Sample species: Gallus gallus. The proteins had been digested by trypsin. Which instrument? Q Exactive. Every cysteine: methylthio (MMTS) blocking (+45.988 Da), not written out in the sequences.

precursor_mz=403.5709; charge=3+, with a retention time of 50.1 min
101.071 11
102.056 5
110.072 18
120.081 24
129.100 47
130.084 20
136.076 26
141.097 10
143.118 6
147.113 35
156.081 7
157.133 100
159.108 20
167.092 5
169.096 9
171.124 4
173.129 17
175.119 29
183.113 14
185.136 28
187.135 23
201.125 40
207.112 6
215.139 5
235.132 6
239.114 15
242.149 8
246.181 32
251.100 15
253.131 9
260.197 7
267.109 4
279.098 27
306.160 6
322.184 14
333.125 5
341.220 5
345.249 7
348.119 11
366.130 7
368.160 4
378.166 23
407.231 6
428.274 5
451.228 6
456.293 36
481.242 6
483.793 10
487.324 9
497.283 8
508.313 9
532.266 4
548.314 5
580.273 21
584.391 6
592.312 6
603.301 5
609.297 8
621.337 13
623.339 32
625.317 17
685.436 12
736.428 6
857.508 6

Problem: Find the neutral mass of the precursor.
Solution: Computed: 1207.691 Da. Method: (m/z − 1.00728) × 3.

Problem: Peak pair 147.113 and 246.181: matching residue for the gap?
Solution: They sit 99.068 apart, and that matches valine (V) (residue mass 99.068).

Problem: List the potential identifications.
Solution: LTHEQLLQVK
Confidence: almost certain

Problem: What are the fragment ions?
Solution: {"immonium Q": 101.071, "immonium E": 102.056, "immonium H": 110.072, "y(1)-17": 130.084, "y(1)": 147.113, "b(2)": 215.139, "y(2)": 246.181, "b(4)": 481.242, "y(4)": 487.324, "y(9)^2+": 548.314, "b(5)": 609.297, "y(7)": 857.508}

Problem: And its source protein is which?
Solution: hexokinase (HK1, A0A8V0ZU96), residues 488 to 497; the same sequence is also encoded elsewhere (other genes: 1).